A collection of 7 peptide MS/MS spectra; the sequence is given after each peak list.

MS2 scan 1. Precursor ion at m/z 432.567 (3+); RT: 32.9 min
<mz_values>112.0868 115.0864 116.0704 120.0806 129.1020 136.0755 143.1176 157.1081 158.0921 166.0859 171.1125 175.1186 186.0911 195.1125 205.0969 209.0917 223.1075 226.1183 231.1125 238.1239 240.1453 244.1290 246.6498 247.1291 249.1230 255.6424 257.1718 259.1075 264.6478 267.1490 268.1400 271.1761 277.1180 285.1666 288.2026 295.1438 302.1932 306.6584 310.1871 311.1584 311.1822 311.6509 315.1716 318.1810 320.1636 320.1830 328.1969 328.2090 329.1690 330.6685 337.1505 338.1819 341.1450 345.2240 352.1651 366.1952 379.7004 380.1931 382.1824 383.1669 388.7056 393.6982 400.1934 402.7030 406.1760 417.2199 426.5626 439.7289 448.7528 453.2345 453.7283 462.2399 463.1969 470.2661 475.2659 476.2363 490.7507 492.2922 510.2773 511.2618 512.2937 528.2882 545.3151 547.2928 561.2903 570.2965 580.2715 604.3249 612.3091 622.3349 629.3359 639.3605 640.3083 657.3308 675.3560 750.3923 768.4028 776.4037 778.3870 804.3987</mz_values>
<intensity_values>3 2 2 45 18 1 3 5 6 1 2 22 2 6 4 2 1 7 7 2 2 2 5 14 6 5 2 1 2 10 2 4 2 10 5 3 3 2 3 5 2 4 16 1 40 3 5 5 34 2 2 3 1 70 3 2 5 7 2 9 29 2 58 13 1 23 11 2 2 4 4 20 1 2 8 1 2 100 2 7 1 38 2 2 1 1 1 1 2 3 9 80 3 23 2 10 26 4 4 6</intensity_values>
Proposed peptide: RQDKEFFGLR - 99%
Theoretical neutral mass: 1294.6782 Da
Intensity explained: 76%
Backbone bonds with an ion: 9 of 9
Protein: E3 ubiquitin-protein ligase RNF213 (RNF213, Q63HN8)
Protein positions: 2945-2954
Protein's organism: Homo sapiens
Order not fixed by the main ion series: none
Peak identities: 175.1186 y1+; 288.2026 y2+; 345.2240 y3+; 492.2922 y4+; 246.6498 y4++; 639.3605 y5+; 320.1830 y5++; 768.4028 y6+; 448.7528 y7++; 570.2965 y9++; 285.1666 b2+; 400.1934 b3+; 528.2882 b4+; 264.6478 b4++; 657.3308 b5+; 329.1690 b5++; 804.3987 b6+; 402.7030 b6++; 476.2363 b7++; 561.2903 b9++; 157.1081 y1-H2O+; 158.0921 y1-NH3+; 271.1761 y2-NH3+; 328.1969 y3-NH3+; 475.2659 y4-NH3+; 622.3349 y5-NH3+; 750.3923 y6-H2O+; 268.1400 b2-NH3+; 382.1824 b3-H2O+; 383.1669 b3-NH3+; 510.2773 b4-H2O+; 511.2618 b4-NH3+; 255.6424 b4-H2O++; 640.3083 b5-NH3+; 320.1636 b5-H2O++; 393.6982 b6-H2O++; 257.1718 a2+; 629.3359 a5+; 776.4037 a6+; 426.5626 p-H2O+++; 143.1176 internal-GL-CO; 171.1125 internal-GL; 205.0969 internal-FG; 244.1290 internal-DK; 249.1230 internal-EF-CO; 259.1075 internal-EF-H2O; 267.1490 internal-FF-CO; 277.1180 internal-EF; 295.1438 internal-FF; 318.1810 internal-FGL; 352.1651 internal-FFG; 112.0868 immonium R-NH3; 120.0806 immonium F

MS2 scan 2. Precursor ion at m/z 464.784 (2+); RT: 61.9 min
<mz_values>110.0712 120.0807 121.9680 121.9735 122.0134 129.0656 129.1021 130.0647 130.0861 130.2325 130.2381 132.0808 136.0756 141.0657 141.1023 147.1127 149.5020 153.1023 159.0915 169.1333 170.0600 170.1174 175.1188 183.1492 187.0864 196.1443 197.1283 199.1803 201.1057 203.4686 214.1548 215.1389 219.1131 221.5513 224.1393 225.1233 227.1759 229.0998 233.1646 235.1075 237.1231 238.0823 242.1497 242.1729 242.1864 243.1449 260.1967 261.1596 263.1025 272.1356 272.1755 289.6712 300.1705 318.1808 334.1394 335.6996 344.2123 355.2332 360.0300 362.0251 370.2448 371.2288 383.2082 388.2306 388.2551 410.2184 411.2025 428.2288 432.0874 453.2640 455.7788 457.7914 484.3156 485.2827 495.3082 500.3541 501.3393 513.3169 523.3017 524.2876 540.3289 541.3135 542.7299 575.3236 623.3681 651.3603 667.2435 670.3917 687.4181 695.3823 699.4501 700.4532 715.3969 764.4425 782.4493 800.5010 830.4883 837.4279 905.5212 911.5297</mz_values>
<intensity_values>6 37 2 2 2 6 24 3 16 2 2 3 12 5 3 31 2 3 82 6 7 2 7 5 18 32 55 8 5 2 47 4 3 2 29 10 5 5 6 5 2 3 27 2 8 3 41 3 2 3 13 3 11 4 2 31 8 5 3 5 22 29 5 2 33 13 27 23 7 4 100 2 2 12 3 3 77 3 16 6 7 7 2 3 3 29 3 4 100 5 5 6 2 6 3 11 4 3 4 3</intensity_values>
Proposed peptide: QLWLQLK - 99%
Theoretical neutral mass: 927.5542 Da
Intensity explained: 70%
Backbone bonds with an ion: 6 of 6
Protein: EF-hand calcium-binding domain-containing protein 4B (CRACR2A, Q9BSW2)
Protein positions: 181-187
Protein's organism: Homo sapiens
Order not fixed by the main ion series: none
Peak identities: 147.1127 y1+; 260.1967 y2+; 388.2551 y3+; 501.3393 y4+; 687.4181 y5+; 344.2123 y5++; 800.5010 y6+; 242.1497 b2+; 428.2288 b3+; 541.3135 b4+; 782.4493 b6+; 129.1021 y1-H2O+; 130.0861 y1-NH3+; 242.1864 y2-H2O+; 370.2448 y3-H2O+; 371.2288 y3-NH3+; 484.3156 y4-NH3+; 670.3917 y5-NH3+; 335.6996 y5-NH3++; 224.1393 b2-H2O+; 225.1233 b2-NH3+; 410.2184 b3-H2O+; 411.2025 b3-NH3+; 523.3017 b4-H2O+; 524.2876 b4-NH3+; 651.3603 b5-H2O+; 764.4425 b6-H2O+; 214.1548 a2+; 513.3169 a4+; 455.7788 p-H2O++; 272.1755 internal-LW-CO; 300.1705 internal-LW; 355.2332 internal-LQL; 159.0915 immonium W

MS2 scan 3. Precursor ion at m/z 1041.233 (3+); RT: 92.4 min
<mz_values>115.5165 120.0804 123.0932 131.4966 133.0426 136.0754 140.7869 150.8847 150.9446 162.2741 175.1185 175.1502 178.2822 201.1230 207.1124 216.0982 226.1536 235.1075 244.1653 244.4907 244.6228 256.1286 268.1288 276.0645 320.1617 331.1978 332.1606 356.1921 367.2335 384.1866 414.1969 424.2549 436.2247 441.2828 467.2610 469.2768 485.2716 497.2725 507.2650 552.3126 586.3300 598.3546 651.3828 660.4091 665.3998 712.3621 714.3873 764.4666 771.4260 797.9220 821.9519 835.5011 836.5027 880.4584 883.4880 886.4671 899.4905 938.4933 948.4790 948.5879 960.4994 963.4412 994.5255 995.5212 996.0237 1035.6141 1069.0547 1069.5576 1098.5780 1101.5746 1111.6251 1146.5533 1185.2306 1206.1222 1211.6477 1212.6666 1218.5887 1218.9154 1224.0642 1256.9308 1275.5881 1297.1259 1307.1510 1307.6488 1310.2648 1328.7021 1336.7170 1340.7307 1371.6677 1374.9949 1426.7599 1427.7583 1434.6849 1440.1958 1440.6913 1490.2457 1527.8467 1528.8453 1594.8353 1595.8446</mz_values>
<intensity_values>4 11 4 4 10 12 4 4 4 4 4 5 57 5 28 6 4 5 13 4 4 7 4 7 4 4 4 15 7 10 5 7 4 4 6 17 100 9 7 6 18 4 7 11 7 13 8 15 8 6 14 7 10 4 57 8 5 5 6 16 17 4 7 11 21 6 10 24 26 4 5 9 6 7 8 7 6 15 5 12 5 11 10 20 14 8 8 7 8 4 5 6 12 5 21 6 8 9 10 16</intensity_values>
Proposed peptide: LGGQLPVVAISLSEYPASGALSQPTSIPGSPK - 99%
Theoretical neutral mass: 3120.6707 Da
Intensity explained: 40%
Backbone bonds with an ion: 15 of 31
Protein: Pleckstrin homology-like domain family B member 1 (PHLDB1, Q86UU1)
Protein positions: 352-383
Protein's organism: Homo sapiens
Order not fixed by the main ion series: L1-Q4, P6-V7, L12-Y15, P16-A17, S18-L21, S22-Q23, P24-S26, P28-G29, P31-K32
Peak identities: 244.1653 y2+; 331.1978 y3+; 485.2716 y5+; 598.3546 y6+; 883.4880 y9+; 1098.5780 y11+; 1426.7599 y15+; 1594.8353 y17+; 797.9220 y17++; 356.1921 b4+; 469.2768 b5+; 665.3998 b7+; 764.4666 b8+; 835.5011 b9+; 948.5879 b10+; 1035.6141 b11+; 1527.8467 b15+; 226.1536 y2-H2O+; 467.2610 y5-H2O+; 994.5255 y10-NH3+; 497.2725 y10-H2O++; 441.2828 a5+; 216.0982 internal-ASG; 256.1286 internal-PAS; 332.1606 internal-YPA; 367.2335 internal-PVVA; 384.1866 internal-PASGA; 414.1969 internal-SQPT; 136.0754 immonium Y; 1427.7583 y15+ iso1; 1528.8453 b15+ iso1; 1595.8446 y17+ iso1

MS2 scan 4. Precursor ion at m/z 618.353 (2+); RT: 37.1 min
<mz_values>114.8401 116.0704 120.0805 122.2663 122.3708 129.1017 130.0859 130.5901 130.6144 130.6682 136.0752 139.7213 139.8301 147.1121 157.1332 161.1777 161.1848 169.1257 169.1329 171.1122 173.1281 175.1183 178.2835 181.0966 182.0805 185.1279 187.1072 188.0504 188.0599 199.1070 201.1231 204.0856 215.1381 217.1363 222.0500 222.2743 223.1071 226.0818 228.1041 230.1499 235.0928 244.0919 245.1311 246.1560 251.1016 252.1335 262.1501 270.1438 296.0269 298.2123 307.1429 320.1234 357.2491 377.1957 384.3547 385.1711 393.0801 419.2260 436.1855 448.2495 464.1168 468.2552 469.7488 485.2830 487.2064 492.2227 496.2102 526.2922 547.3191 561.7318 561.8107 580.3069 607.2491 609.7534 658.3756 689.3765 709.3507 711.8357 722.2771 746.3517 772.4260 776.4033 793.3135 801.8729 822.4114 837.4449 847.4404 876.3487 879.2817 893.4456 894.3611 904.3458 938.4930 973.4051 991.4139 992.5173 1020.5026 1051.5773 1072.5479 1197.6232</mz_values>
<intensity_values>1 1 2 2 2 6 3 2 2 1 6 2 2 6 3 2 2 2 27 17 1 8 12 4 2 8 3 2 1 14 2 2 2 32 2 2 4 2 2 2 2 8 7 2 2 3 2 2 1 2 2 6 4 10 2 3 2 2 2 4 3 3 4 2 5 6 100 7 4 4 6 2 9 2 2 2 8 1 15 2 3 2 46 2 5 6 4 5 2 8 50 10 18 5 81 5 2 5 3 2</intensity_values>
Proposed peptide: LAITKEELYR - 90%
Theoretical neutral mass: 1234.6921 Da
Intensity explained: 12%
Backbone bonds with an ion: 7 of 9
Protein: ADP-ribosylation factor-like protein 5B (ARL5B, Q96KC2)
Protein positions: 99-108
Protein's organism: Homo sapiens
Order not fixed by the main ion series: E7-Y9
Peak identities: 175.1183 y1+; 580.3069 y4+; 709.3507 y5+; 837.4449 y6+; 419.2260 y6++; 938.4930 y7+; 469.7488 y7++; 1051.5773 y8+; 526.2922 y8++; 561.8107 y9++; 185.1279 b2+; 298.2123 b3+; 157.1332 a2+; 136.0752 immonium Y

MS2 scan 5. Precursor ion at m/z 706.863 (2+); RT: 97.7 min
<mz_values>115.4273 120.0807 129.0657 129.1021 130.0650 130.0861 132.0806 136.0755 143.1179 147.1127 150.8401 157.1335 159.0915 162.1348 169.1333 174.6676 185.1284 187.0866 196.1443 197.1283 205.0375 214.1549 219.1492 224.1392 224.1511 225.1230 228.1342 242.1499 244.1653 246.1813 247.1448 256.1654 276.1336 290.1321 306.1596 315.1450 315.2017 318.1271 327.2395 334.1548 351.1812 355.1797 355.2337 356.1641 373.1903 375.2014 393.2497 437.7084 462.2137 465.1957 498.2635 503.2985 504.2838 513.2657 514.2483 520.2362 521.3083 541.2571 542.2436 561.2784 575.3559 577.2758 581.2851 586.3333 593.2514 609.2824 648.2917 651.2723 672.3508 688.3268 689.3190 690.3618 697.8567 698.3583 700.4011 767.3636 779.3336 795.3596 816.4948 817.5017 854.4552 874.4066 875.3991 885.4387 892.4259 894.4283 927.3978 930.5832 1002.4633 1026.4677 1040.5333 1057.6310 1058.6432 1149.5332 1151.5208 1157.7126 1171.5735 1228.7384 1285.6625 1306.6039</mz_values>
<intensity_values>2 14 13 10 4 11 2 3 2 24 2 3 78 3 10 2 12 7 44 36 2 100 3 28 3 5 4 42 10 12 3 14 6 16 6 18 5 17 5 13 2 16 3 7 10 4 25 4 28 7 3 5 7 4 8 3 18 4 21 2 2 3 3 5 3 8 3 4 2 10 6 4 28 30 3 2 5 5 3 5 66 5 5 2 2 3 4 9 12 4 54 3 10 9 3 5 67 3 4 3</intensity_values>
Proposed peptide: QIMWFWQFVK - 99%
Theoretical neutral mass: 1411.7111 Da
Intensity explained: 73%
Backbone bonds with an ion: 7 of 9
Protein: E3 ubiquitin-protein ligase Itchy homolog (ITCH, Q96J02)
Protein positions: 808-817
Protein's organism: Homo sapiens
Order not fixed by the main ion series: Q1-I2, F5-W6
Peak identities: 147.1127 y1+; 246.1813 y2+; 393.2497 y3+; 521.3083 y4+; 854.4552 y6+; 1040.5333 y7+; 1171.5735 y8+; 242.1499 b2+; 373.1903 b3+; 129.1021 y1-H2O+; 130.0861 y1-NH3+; 503.2985 y4-H2O+; 504.2838 y4-NH3+; 690.3618 y5-NH3+; 224.1392 b2-H2O+; 225.1230 b2-NH3+; 355.1797 b3-H2O+; 356.1641 b3-NH3+; 541.2571 b4-H2O+; 542.2436 b4-NH3+; 688.3268 b5-H2O+; 874.4066 b6-H2O+; 875.3991 b6-NH3+; 1002.4633 b7-H2O+; 1149.5332 b8-H2O+; 214.1549 a2+; 697.8567 p-H2O++; 219.1492 internal-FV-CO; 247.1448 internal-FV; 276.1336 internal-QF; 290.1321 internal-MW-CO; 306.1596 internal-WF-CO; 315.1450 internal-WQ; 318.1271 internal-MW; 334.1548 internal-WF; 375.2014 internal-QFV; 462.2137 internal-FWQ; 465.1957 internal-MWF; 520.2362 internal-WFW; 561.2784 internal-WQFV; 609.2824 internal-FWQF; 648.2917 internal-WFWQ; 651.2723 internal-MWFW; 120.0807 immonium F; 159.0915 immonium W; 698.3583 p-H2O++ iso1

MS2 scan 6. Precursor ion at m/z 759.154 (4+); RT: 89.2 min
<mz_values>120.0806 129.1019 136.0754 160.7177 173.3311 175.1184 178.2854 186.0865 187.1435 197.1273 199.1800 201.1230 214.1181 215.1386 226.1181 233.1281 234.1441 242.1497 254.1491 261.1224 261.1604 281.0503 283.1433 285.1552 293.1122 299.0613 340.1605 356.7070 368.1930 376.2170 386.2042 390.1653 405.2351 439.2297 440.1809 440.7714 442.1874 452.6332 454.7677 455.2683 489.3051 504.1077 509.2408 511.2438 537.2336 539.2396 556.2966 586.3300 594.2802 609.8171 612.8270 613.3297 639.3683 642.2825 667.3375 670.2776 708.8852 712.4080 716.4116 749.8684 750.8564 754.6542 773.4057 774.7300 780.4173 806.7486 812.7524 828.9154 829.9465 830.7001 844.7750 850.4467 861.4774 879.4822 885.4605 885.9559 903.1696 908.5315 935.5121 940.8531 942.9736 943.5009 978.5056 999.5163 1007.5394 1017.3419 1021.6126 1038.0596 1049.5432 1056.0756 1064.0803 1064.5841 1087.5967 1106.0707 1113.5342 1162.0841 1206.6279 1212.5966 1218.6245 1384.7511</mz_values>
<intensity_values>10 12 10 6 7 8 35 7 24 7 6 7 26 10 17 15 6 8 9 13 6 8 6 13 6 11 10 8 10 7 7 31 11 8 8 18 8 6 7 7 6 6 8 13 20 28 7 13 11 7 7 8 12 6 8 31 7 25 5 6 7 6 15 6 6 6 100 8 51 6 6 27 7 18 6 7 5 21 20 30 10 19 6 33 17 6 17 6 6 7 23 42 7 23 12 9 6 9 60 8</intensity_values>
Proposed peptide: VNASLLPQNVLDLHGLHVDEALEHLMR - 99%
Theoretical neutral mass: 3032.5866 Da
Intensity explained: 29%
Backbone bonds with an ion: 13 of 26
Protein: NEDD4-binding protein 2 (N4BP2, Q86UW6)
Protein positions: 1681-1707
Protein's organism: Homo sapiens
Order not fixed by the main ion series: V1-N2, S4-L5, P7-Q8, N9-V10, H14-H17, D19-E23, H24-M26
Peak identities: 175.1184 y1+; 556.2966 y4+; 1113.5342 y9+; 1212.5966 y10+; 828.9154 y14++; 885.4605 y15++; 942.9736 y16++; 999.5163 y17++; 1106.0707 y19++; 1218.6245 y21++; 812.7524 y21+++; 850.4467 y22+++; 214.1181 b2+; 285.1552 b3+; 667.3375 y5-H2O+; 754.6542 p-H2O++++; 340.1605 internal-PQN; 386.2042 internal-NASL; 439.2297 internal-PQNV; 885.9559 y15++ iso1

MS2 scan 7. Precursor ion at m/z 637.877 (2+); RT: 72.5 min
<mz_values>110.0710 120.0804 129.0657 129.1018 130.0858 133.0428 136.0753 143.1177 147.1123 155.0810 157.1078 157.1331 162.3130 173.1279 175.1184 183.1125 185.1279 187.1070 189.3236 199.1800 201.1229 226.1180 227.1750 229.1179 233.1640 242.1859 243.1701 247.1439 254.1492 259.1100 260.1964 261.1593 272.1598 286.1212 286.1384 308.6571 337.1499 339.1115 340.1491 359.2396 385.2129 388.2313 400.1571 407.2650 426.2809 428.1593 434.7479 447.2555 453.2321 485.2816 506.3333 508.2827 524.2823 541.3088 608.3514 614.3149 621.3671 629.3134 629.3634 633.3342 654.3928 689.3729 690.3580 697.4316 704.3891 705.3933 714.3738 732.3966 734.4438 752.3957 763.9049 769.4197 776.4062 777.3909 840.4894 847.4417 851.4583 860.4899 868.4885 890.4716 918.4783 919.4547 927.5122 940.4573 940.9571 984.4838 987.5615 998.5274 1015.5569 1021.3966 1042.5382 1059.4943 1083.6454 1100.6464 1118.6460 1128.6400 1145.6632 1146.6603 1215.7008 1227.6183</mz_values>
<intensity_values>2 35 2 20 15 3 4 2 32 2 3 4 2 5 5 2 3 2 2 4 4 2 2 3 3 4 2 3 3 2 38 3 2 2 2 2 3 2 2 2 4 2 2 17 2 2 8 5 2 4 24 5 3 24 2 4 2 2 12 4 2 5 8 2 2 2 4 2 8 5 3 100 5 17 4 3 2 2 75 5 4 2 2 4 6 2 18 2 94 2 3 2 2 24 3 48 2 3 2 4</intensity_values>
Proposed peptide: RGVIDLDVFLK - 99%
Theoretical neutral mass: 1273.7394 Da
Intensity explained: 76%
Backbone bonds with an ion: 8 of 10
Protein: Tumor susceptibility gene 101 protein (TSG101, Q99816)
Protein positions: 351-361
Protein's organism: Homo sapiens
Order not fixed by the main ion series: G2-I4
Peak identities: 147.1123 y1+; 260.1964 y2+; 407.2650 y3+; 506.3333 y4+; 734.4438 y6+; 1118.6460 y10+; 426.2809 b4+; 541.3088 b5+; 654.3928 b6+; 769.4197 b7+; 385.2129 b7++; 868.4885 b8+; 434.7479 b8++; 1015.5569 b9+; 508.2827 b9++; 1128.6400 b10+; 129.1018 y1-H2O+; 130.0858 y1-NH3+; 242.1859 y2-H2O+; 243.1701 y2-NH3+; 524.2823 b5-NH3+; 752.3957 b7-NH3+; 851.4583 b8-NH3+; 998.5274 b9-NH3+; 840.4894 a8+; 987.5615 a9+; 1100.6464 a10+; 629.3634 p-NH3++; 201.1229 internal-ID-CO; 229.1179 internal-ID; 233.1640 internal-FL-CO; 247.1439 internal-VF; 261.1593 internal-FL; 120.0804 immonium F

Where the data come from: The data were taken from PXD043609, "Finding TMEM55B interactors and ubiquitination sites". Source species: Homo sapiens. The study asks how the lysosomal protein TMEM55B coordinates cellular responses to oxidative stress. GFP-tagged TMEM55B (wild type or the PPXY-motif mutant P66A) was immunoprecipitated from U2OS cells treated with or without sodium arsenite, and the interactors and ubiquitination sites of TMEM55B were identified by mass spectrometry. Protein digestion was performed with trypsin. Acquisition details: instrument Orbitrap Fusion Lumos, fragmentation HCD.